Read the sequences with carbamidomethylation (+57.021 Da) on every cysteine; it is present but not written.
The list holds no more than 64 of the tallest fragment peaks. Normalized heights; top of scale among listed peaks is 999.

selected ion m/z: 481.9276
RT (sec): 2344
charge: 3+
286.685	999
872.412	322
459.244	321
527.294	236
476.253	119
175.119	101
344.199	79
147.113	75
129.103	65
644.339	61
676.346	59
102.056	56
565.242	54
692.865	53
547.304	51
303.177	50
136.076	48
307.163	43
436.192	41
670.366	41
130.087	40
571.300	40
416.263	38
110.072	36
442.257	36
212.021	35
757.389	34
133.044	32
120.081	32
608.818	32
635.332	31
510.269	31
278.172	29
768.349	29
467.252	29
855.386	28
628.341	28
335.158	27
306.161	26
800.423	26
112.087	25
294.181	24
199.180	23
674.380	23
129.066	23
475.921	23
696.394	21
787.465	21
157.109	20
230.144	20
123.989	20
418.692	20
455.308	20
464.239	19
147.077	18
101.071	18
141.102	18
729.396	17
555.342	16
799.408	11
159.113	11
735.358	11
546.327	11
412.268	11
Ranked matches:
  RALADTEN[Deamidated]LRQR - 99%
Elemental formula: C58H102N22O21; Theoretical neutral mass: 1442.7590 Da; Precursor error: +1.4 ppm; Explained intensity: 72%; Backbone bonds with an ion: 10 of 11; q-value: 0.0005; From protein: GrpE protein homolog 1, mitochondrial (Grpel1, Q99LP6); Protein positions: 80-91; Precursor neutral mass: 1442.761 Da; Residues whose order the peaks leave open: L3-A4
Annotated peaks: 175.119 y1; 303.177 y2; 230.144 y3(2+); 286.685 y4(2+); 344.199 y5(2+); 459.244 y7(2+); 608.818 y10(2+); 644.339 y11(2+); 412.268 b4; 527.294 b5; 628.341 b6; 757.389 b7; 872.412 b8; 571.300 b10(2+); 635.332 b11(2+); 157.109 y1-H2O; 442.257 y3-NH3; 555.342 y4-NH3; 278.172 y4-NH3(2+); 670.366 y5-NH3; 799.408 y6-NH3; 510.269 b5-NH3; 306.161 b6-NH3(2+); 855.386 b8-NH3; 475.921 prec-H2O(3+); 476.253 prec-NH3(3+); 101.071 imm(Q); 102.056 imm(E); 112.087 imm(R-NH3)

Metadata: Organism: Mus musculus. Sample conditions: material: primary hepatocytes; genotype: liver-specific Cluh knockout. The digestion used trypsin. Acquisition details: instrument Q Exactive, fragmentation HCD.